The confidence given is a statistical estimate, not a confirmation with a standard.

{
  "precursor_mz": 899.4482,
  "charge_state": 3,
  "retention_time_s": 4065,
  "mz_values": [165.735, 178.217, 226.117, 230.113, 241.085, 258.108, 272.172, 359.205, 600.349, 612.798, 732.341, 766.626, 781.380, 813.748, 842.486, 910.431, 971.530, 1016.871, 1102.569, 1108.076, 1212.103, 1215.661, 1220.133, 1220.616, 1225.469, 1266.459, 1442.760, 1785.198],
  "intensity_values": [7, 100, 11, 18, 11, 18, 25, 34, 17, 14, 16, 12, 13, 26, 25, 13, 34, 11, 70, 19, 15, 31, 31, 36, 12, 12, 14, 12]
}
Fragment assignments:
  226.117 PQ internal
  230.113 a2+
  241.085 b2-NH3+
  258.108 b2+
  272.172 y2+
  359.205 y3+
  600.349 y5+
  813.748 y20+++
  842.486 y6+
  910.431 b8+
  971.530 y7+
  1102.569 y8+
  1215.661 y9+
  1220.133 y20++
Shortlist:
1. QEPQGQEIQSENLIMEK(gg)QLSPR: 0.90
Calculated mass: 2695.3235 Da | Error: -0.3 ppm | Intensity explained: 55% | Cleavages seen: 9 of 21 | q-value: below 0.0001 | Taxon: Homo sapiens | Observed mass: 2695.323 Da | Order not shown by the fragments: Q1-E2, P3-I8, Q9-L13, Q18-L19, P21-R22

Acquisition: The sample was sourced from Homo sapiens. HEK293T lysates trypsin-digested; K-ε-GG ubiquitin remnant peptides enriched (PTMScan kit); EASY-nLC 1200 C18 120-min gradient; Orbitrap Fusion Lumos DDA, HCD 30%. Sample conditions: strain: HEK293T; material: cells; extract: K-ε-GG ubiquitin remnant peptide enrichment. Proteolytic enzyme: trypsin. Instrument: Orbitrap Fusion Lumos (fragmentation by HCD).